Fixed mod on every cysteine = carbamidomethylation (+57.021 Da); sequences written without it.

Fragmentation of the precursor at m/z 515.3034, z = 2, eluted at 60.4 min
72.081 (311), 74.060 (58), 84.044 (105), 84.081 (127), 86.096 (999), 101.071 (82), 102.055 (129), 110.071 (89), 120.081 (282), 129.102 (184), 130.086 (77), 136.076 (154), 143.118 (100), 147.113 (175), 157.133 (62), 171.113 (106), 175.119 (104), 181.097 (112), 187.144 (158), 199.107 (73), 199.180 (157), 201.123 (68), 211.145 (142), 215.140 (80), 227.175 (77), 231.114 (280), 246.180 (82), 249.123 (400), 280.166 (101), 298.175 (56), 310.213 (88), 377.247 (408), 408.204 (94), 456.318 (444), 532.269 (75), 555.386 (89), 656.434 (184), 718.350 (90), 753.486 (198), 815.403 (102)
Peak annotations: 147.113 is y1 | 246.180 is y2 | 456.318 is y4 | 555.386 is y5 | 656.434 is y6 | 753.486 is y7 | 377.247 is y7++ | 129.102 is y1-H2O | 130.086 is y1-NH3 | 102.055 is a1 | 249.123 is a2 | 171.113 is int. PT-CO | 181.097 is int. PT-H2O | 199.107 is int. PT | 201.123 is int. TV | 211.145 is int. PL | 280.166 is int. PTV-H2O | 298.175 is int. PTV | 310.213 is int. VPL | 72.081 is imm V | 74.060 is imm T | 84.044 is imm E-H2O | 84.081 is imm K-NH3 | 86.096 is imm L/I | 120.081 is imm F
Peptide candidates:
  EFPTVPLVK | confident, 99%
Bonds covered: 6 of 8 | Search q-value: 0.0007 | Protein: UTP--glucose-1-phosphate uridylyltransferase (UGP2, Q16851) | Protein positions: 423-431 | Species: Homo sapiens | Stretches of unproven order: E1-F2, P6-L7

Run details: Organism(s): Homo sapiens. Conditions of this sample: material: aortic valve leaflet; extract: 4 M guanidine hydrochloride extract (core matrisome), deglycosylated. Proteins were cut into peptides with trypsin. Instrument: Q Exactive HF (fragmentation by HCD).